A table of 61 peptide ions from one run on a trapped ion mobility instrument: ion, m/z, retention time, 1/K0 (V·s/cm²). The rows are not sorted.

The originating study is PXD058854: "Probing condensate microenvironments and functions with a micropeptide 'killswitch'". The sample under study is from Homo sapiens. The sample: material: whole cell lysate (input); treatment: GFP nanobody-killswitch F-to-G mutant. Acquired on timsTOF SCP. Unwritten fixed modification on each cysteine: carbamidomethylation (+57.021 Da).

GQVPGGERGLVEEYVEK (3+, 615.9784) RT 30.8 min; 1/K0 = 0.836
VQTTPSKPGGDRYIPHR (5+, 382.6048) RT 15.1 min; 1/K0 = 0.736
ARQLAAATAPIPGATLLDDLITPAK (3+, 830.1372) RT 58.9 min; 1/K0 = 0.974
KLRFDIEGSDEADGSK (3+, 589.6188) RT 24.5 min; 1/K0 = 0.844
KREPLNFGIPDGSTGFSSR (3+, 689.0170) RT 35.2 min; 1/K0 = 0.898
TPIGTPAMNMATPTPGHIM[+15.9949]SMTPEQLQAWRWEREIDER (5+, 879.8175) RT 46.9 min; 1/K0 = 1.046
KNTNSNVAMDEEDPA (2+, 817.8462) RT 17.2 min; 1/K0 = 1.019
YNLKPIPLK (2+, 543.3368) RT 29.5 min; 1/K0 = 0.941
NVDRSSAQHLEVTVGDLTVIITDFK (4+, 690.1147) RT 59.1 min; 1/K0 = 0.955
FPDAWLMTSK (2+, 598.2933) RT 41.0 min; 1/K0 = 0.925
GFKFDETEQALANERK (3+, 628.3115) RT 29.0 min; 1/K0 = 0.917
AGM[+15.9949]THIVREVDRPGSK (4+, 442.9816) RT 16.9 min; 1/K0 = 0.756
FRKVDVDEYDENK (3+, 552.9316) RT 18.0 min; 1/K0 = 0.858
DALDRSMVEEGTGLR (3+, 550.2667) RT 29.7 min; 1/K0 = 0.792
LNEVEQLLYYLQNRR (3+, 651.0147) RT 56.5 min; 1/K0 = 0.893
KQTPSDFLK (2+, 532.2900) RT 20.4 min; 1/K0 = 0.882
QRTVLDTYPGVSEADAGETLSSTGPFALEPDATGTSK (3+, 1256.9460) RT 46.4 min; 1/K0 = 1.152
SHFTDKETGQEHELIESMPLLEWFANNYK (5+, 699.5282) RT 60.4 min; 1/K0 = 0.964
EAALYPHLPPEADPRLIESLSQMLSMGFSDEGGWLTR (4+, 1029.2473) RT 63.5 min; 1/K0 = 0.979
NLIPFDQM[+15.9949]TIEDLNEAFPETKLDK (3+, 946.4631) RT 56.3 min; 1/K0 = 1.001
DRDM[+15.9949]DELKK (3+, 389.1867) RT 12.1 min; 1/K0 = 0.669
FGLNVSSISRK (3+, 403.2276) RT 29.8 min; 1/K0 = 0.728
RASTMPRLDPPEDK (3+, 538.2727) RT 20.1 min; 1/K0 = 0.852
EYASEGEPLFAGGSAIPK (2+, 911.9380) RT 39.0 min; 1/K0 = 1.107
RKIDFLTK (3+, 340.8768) RT 19.9 min; 1/K0 = 0.683
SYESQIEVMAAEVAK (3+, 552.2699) RT 45.7 min; 1/K0 = 0.838
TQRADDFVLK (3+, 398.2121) RT 22.8 min; 1/K0 = 0.701
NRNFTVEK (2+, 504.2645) RT 12.8 min; 1/K0 = 0.839
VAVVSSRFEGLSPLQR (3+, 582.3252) RT 37.3 min; 1/K0 = 0.880
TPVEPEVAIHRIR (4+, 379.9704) RT 25.1 min; 1/K0 = 0.690
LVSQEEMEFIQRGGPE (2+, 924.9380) RT 37.4 min; 1/K0 = 1.109
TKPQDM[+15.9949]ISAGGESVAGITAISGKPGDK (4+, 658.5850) RT 37.2 min; 1/K0 = 0.946
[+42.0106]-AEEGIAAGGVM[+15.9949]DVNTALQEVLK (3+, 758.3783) RT 61.5 min; 1/K0 = 1.033
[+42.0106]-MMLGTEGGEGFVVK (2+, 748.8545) RT 50.7 min; 1/K0 = 1.059
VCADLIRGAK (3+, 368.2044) RT 19.5 min; 1/K0 = 0.694
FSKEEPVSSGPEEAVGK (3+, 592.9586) RT 19.3 min; 1/K0 = 0.817
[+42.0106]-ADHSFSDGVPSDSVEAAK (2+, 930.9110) RT 27.7 min; 1/K0 = 1.118
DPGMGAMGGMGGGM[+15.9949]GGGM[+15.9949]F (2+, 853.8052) RT 37.6 min; 1/K0 = 1.059
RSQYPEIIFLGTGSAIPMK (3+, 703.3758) RT 48.9 min; 1/K0 = 0.977
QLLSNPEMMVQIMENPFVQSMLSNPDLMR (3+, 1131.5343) RT 64.1 min; 1/K0 = 1.120
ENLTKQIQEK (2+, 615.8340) RT 33.6 min; 1/K0 = 0.938
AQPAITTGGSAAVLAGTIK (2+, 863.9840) RT 38.3 min; 1/K0 = 1.223
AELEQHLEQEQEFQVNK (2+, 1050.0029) RT 28.6 min; 1/K0 = 1.203
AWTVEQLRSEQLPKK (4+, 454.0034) RT 29.8 min; 1/K0 = 0.761
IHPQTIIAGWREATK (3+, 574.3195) RT 32.8 min; 1/K0 = 0.858
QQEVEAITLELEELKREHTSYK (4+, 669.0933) RT 41.8 min; 1/K0 = 0.882
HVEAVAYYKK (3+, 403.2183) RT 13.6 min; 1/K0 = 0.726
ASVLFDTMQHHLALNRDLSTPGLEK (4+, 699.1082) RT 42.3 min; 1/K0 = 0.938
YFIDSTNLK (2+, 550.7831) RT 31.3 min; 1/K0 = 0.900
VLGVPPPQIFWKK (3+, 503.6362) RT 44.0 min; 1/K0 = 0.838
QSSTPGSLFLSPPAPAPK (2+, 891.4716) RT 40.8 min; 1/K0 = 1.111
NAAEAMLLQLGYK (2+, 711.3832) RT 46.9 min; 1/K0 = 1.000
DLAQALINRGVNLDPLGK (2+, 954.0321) RT 51.1 min; 1/K0 = 1.229
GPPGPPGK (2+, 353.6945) RT 13.8 min; 1/K0 = 0.668
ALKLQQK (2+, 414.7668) RT 17.3 min; 1/K0 = 0.787
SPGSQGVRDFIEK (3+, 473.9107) RT 24.3 min; 1/K0 = 0.793
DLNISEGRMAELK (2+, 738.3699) RT 31.5 min; 1/K0 = 1.039
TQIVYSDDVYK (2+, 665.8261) RT 26.2 min; 1/K0 = 0.972
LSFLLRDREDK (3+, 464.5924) RT 27.6 min; 1/K0 = 0.731
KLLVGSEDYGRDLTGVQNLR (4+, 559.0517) RT 35.7 min; 1/K0 = 0.840
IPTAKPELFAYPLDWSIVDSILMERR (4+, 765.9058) RT 62.5 min; 1/K0 = 1.029